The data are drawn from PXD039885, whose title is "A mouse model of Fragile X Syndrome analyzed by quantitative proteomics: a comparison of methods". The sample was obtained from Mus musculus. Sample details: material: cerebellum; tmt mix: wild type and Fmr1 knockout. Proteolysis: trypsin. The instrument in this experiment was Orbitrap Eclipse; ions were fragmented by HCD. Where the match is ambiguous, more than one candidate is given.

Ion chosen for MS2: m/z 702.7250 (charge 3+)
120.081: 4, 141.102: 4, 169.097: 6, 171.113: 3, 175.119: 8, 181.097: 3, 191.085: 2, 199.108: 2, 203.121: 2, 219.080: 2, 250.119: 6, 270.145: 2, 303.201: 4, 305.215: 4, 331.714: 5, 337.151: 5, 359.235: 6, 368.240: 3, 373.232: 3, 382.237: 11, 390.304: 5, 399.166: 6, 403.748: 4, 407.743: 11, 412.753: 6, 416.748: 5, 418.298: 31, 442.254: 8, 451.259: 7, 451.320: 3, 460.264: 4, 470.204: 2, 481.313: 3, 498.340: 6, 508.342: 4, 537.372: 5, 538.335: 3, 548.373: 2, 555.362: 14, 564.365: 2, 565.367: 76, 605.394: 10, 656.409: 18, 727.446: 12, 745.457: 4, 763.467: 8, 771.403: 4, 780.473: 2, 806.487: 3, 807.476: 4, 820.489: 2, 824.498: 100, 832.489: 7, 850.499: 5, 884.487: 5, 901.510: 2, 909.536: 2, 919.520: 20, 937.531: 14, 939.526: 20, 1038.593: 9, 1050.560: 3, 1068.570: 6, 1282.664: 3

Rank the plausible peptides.
(tmtpro)-LFPTSSMVDPATGPLLR
Est. probability: 99%

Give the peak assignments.
120.081 is Imm-F, 141.102 is PA-CO internal, 169.097 is PA internal, 171.113 is PT-CO internal, 175.119 is y1, 181.097 is PT-H2O internal, 191.085 is SM-CO internal, 199.108 is PT internal, 219.080 is SM internal, 270.145 is PAT internal, 305.215 is cleaved tag, 390.304 is a1, 403.748 is y8-H2O++, 412.753 is y8++, 418.298 is b1, 481.313 is y4-NH3, 498.340 is y4, 537.372 is a2, 538.335 is y5-NH3, 555.362 is y5, 565.367 is b2, 656.409 is y6, 727.446 is y7, 745.457 is b4-H2O, 763.467 is b4, 771.403 is y15++, 806.487 is y8-H2O, 807.476 is y8-NH3, 824.498 is y8, 832.489 is b5-H2O, 850.499 is b5, 909.536 is a6, 919.520 is b6-H2O, 937.531 is b6, 939.526 is y9, 1038.593 is y10, 1050.560 is b7-H2O, 1068.570 is b7, 1282.664 is b9